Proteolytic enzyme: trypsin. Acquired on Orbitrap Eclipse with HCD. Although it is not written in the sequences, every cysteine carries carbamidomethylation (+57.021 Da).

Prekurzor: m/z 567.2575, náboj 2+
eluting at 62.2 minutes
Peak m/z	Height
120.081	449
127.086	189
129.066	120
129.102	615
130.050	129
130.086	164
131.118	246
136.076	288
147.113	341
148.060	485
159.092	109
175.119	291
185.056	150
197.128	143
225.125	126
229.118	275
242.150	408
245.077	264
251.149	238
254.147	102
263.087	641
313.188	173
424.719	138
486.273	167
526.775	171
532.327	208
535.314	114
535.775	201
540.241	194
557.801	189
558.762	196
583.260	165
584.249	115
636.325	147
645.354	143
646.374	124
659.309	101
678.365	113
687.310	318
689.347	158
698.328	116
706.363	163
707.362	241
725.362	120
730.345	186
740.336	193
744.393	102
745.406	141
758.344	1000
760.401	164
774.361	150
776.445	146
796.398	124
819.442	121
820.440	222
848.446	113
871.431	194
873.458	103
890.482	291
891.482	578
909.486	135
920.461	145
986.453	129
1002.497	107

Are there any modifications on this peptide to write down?
No.

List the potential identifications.
LHSSDFALDE
P(correct): 99%
Lower-ranked matches: none

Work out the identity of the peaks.
b7+ 758.344
y2+ 263.087
y1+ 148.060
immonium F 120.081
b6+ 687.310
y2-H2O+ 245.077
b2+ 251.149
b5+ 540.241
b8+ 871.431
b7-H2O+ 740.336
b9+ 986.453
y1-H2O+ 130.050
a6+ 659.309

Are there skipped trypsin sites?
No.

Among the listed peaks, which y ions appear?
y1 and y2.